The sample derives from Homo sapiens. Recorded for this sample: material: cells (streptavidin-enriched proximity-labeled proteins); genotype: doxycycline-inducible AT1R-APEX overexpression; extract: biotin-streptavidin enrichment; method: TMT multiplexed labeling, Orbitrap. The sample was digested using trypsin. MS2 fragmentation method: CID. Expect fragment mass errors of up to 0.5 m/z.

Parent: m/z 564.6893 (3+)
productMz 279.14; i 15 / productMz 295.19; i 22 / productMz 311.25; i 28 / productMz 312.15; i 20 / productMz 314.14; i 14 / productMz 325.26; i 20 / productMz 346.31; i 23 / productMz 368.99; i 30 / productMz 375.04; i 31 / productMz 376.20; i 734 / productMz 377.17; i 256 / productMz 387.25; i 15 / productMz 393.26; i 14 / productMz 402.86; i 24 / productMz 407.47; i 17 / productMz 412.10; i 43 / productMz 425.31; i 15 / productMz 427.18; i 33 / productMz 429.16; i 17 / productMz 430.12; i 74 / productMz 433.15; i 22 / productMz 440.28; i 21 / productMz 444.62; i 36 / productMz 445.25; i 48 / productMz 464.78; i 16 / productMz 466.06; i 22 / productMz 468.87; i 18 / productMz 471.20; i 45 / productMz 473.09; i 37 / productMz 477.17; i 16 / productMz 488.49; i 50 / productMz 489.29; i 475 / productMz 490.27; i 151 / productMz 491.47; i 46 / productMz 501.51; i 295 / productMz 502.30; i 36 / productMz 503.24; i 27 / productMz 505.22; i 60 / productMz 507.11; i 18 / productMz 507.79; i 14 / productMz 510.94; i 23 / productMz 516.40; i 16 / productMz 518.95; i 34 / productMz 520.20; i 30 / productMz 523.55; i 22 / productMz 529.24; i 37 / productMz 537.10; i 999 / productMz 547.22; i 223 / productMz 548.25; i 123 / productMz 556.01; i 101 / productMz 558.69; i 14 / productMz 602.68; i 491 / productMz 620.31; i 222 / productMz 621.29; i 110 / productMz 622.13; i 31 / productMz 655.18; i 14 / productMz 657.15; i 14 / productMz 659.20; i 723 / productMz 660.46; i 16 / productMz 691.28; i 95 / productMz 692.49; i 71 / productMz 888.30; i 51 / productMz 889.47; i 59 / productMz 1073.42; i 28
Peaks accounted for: 376.20 is y1, 489.29 is y2, 620.31 is y3, 691.28 is y4, 402.86 is y5++, 501.51 is b7++, 537.10 is b8++, 602.68 is b9++, 659.20 is b10++, 430.12 is b2-H2O, 490.27 is y2 M+1, 621.29 is y3 M+1
Candidates: {"(+229.16)-FALVEVIAMIK(+229.16)": "98%"}
Modified residues: a TMT 6/10/11-plex tag on the N-terminus and a TMT 6/10/11-plex tag on K11 | Chemical formula: C75[13C]8H140N14[15N]2O18S | Calculated monoisotopic mass: 1691.0461 Da | Precursor error: -0.0 ppm | Cleavages seen: 5 of 10 | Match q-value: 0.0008 | Protein: Cytoplasmic FMR1-interacting protein 1 (CYFIP1, Q7L576) | Position in protein: 449-459 | Organism: Homo sapiens